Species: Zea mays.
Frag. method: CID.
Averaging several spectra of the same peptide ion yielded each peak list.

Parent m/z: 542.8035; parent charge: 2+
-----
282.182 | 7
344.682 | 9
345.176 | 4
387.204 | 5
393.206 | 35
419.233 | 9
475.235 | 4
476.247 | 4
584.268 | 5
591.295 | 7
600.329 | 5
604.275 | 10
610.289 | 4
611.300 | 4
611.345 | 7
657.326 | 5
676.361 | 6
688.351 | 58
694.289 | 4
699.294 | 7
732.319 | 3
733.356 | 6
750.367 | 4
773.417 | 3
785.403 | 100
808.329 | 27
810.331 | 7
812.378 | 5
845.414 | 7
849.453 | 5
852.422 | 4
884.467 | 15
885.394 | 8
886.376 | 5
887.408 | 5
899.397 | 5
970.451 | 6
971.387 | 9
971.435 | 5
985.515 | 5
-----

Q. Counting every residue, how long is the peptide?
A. Residue count: 10.

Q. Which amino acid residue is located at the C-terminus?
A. Residue: arginine (R).

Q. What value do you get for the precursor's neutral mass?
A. First m/z − 1.00728, then × 2: 1083.592 Da.

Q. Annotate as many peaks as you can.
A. 591.295 is y5 | 688.351 is y6 +P | 344.682 is y6++ | 785.403 is y7 +P | 393.206 is y7++ | 884.467 is y8 +V | 985.515 is y9 +T | 611.300 is internal-PPLTSD

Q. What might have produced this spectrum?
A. VTVPPLTSDR
Certainty: secure, 99%
Also possible: none in contention

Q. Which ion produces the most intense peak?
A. The identity of the m/z 785.403 peak is y7: the last 7 residues (PPLTSDR), charge 1+.